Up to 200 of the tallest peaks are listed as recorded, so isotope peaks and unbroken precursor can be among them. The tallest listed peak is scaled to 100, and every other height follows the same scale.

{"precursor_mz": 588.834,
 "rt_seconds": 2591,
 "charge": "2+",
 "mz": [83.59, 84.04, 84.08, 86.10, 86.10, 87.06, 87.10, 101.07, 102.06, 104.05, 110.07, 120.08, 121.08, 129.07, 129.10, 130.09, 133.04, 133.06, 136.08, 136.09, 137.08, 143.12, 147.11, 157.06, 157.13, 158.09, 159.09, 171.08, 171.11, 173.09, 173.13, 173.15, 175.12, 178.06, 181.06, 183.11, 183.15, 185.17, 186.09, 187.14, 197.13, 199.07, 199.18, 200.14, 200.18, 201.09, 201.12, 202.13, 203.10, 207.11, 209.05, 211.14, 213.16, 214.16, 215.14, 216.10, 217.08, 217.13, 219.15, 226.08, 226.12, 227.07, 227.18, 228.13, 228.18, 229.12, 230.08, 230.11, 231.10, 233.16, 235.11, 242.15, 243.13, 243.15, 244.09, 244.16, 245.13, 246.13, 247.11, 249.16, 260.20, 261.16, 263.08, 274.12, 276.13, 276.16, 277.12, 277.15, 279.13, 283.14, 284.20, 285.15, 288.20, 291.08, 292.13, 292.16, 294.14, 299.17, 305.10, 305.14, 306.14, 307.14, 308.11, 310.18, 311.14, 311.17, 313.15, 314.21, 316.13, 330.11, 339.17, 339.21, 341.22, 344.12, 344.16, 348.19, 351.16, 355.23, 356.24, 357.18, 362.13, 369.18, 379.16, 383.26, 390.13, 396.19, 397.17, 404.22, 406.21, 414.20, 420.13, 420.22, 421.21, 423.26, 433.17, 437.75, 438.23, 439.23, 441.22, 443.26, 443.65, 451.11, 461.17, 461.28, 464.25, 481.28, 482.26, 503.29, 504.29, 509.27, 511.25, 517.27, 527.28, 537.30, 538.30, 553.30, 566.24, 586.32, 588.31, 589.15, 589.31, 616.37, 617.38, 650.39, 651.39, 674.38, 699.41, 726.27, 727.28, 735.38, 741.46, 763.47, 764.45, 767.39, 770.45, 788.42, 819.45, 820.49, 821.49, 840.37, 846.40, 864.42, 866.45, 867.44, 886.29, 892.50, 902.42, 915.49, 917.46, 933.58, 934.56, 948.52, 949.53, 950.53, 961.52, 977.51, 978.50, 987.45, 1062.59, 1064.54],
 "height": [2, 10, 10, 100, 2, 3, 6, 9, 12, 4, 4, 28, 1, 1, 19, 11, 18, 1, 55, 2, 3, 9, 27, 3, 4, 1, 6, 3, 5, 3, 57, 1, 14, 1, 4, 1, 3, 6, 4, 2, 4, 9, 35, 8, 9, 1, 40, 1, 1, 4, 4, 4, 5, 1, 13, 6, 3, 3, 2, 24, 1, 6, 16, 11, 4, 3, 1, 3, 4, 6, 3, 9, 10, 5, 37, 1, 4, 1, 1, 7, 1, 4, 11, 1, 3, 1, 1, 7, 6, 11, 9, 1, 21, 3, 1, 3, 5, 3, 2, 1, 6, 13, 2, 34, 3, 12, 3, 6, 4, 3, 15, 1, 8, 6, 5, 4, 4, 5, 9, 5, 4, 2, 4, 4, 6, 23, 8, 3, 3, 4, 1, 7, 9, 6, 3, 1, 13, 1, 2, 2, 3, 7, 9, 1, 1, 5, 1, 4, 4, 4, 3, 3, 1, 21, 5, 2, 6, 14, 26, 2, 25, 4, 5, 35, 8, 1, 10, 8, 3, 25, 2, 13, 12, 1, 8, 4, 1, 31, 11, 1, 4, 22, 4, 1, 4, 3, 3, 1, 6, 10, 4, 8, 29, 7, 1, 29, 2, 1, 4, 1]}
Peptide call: ENLGIIVQYK (prob. 99%)
PTMs: none
Calculated mass: 1175.6550 Da
Bonds covered: 8 of 9
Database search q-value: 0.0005
Observed mass: 1175.653 Da
Residues the ladder does not order: E1-N2
Explained peaks: imm(E-H2O) = 84.04; imm(K-NH3) = 84.08; imm(L/I) = 86.10; imm(N) = 87.06; imm(L/I) 13C = 87.10; imm(Q) = 101.07; a1 = 102.06; y1-H2O = 129.10; y1-NH3 = 130.09; imm(Y) = 136.08; imm(Y) 13C = 137.08; y1 = 147.11; a2 = 216.10; b2-H2O = 226.08; b2-NH3 = 227.07; b2 = 244.09; internal LGI = 284.20; internal NLG = 285.15; y2-H2O = 292.16; y2 = 310.18; b3-H2O = 339.17; internal IVQ = 341.22; b3 = 357.18; internal GIIV = 383.26; b4-H2O = 396.19; b4-NH3 = 397.17; b4 = 414.20; y3-H2O = 420.22; y3-NH3 = 421.21; y3 = 438.23; y3 13C = 439.23; b5-H2O = 509.27; b5 = 527.28; y4 = 537.30; y4 13C = 538.30; y5 = 650.39; y5 13C = 651.39; y6 = 763.47; y7 = 820.49; y7 13C = 821.49; y8 = 933.58

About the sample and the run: Sample from Psylliodes chrysocephalus. Recorded for this sample: material: whole body, adult females (pool of 4). Digest: trypsin. The spectra come from Q Exactive, and fragmentation was by HCD.